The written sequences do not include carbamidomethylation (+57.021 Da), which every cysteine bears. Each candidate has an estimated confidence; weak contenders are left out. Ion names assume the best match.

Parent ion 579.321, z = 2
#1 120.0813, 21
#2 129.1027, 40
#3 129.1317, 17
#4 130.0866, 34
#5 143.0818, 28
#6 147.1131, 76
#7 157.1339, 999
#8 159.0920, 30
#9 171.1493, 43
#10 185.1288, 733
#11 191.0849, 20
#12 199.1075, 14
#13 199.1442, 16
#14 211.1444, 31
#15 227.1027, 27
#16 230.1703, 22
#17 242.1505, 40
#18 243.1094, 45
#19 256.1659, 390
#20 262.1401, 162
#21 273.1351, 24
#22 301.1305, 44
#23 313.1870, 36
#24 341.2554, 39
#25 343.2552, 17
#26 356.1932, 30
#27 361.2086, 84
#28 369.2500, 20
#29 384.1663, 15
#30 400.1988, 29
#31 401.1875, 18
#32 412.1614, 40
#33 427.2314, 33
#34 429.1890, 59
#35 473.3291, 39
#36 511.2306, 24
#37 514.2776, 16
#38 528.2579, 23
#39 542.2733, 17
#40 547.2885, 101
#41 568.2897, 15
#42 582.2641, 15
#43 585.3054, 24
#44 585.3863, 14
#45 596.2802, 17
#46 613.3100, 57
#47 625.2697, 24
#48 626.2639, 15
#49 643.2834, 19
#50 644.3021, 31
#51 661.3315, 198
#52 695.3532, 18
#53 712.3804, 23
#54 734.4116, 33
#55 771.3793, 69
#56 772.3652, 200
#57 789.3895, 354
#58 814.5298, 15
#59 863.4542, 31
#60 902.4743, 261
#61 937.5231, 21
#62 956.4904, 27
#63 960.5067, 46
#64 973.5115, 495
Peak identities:
| m/z | ion |
|---|---|
| 147.1131 | y1 +K |
| 262.1401 | y2 +D |
| 361.2086 | y3 +V |
| 547.2885 | y4 +W |
| 661.3315 | y5 +N |
| 789.3895 | y6 +Q |
| 902.4743 | y7 +I |
| 973.5115 | y8 +A |
| 185.1288 | b2 +AL |
| 256.1659 | b3 +A |
| 369.2500 | b4 +I |
| 129.1027 | y1-H2O |
| 130.0866 | y1-NH3 |
| 644.3021 | y5-NH3 |
| 771.3793 | y6-H2O |
| 772.3652 | y6-NH3 |
| 956.4904 | y8-NH3 |
| 157.1339 | a2 |
| 341.2554 | a4 |
| 242.1505 | int. IQ |
| 243.1094 | int. QN |
| 273.1351 | int. NW-CO |
| 301.1305 | int. NW |
| 313.1870 | int. AIQ |
| 356.1932 | int. IQN |
| 400.1988 | int. NWV |
| 427.2314 | int. AIQN |
| 429.1890 | int. QNW |
| 528.2579 | int. QNWV |
| 542.2733 | int. IQNW |
| 159.0920 | imm W |
First choice: ALAIQNWVDK (confident, 99%)
Modifications: none
Intensity explained: 86%
From protein: Cytoplasmic dynein 2 heavy chain 1 (DYNC2H1, Q8NCM8)
Position in protein: 4148-4157
Species: Homo sapiens
Observed mass: 1156.627 Da
Stretches of unproven order: A1-L2

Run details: The material is from Homo sapiens. The sample: strain: HEK293T; material: cells; method: Q Exactive, data-dependent MS/MS. Proteins were cut into peptides with trypsin. For these spectra the fragmentation method was HCD.